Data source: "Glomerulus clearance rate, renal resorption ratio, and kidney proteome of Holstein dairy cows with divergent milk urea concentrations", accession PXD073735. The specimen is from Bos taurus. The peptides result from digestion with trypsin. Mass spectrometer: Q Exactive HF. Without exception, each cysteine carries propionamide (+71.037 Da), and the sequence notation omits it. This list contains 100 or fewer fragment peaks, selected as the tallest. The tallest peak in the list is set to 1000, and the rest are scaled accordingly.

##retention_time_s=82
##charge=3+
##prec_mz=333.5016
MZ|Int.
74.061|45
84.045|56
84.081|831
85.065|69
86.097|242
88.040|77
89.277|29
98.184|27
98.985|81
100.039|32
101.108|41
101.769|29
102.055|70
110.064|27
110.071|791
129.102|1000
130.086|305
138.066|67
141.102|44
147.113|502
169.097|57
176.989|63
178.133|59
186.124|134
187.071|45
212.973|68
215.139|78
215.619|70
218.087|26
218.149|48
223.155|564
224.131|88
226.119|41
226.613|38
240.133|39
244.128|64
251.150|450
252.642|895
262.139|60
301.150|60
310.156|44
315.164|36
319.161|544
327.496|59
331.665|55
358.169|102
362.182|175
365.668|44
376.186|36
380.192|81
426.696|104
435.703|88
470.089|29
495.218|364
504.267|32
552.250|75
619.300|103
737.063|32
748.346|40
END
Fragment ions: 147.113 [y1]; 74.061 [y1^2+]; 262.139 [y2]; 319.161 [y3]; 224.131 [y4^2+]; 252.642 [y5^2+]; 619.300 [y6]; 310.156 [y6^2+]; 748.346 [y7]; 251.150 [b2]; 380.192 [b3]; 495.218 [b4]; 426.696 [b8^2+]; 129.102 [y1-H2O]; 130.086 [y1-NH3]; 244.128 [y2-H2O]; 301.150 [y3-H2O]; 215.619 [y4-NH3^2+]; 365.668 [y7-H2O^2+]; 362.182 [b3-H2O]; 331.665 [b6-H2O^2+]; 223.155 [a2]; 327.496 [p-H2O^3+]; 186.124 [int. GK]; 358.169 [int. N[Deamidated]GKG]; 84.045 [immonium E-H2O]; 84.081 [immonium K-NH3]; 86.097 [immonium L/I]; 88.040 [immonium D]; 101.108 [immonium K]; 102.055 [immonium E]; 110.071 [immonium H]
Top hit: HIEN[Deamidated]GKGDK, probability 0.99
Modified residues: deamidation on N4 | Formula: C41H67N13O16 | Theoretical neutral mass: 997.4829 Da | Precursor mass error: +0.1 ppm | Share of listed intensity explained: 86% | Cleavages seen: 7 of 8 | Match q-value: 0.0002 | Protein match: Acyl-CoA synthetase short-chain family member 3, mitochondrial (ACSS3, A7MB45) | Residues: 119-127 | Organism: Bos taurus | Measured neutral mass: 997.483 Da | Order taken from the database: H1-I2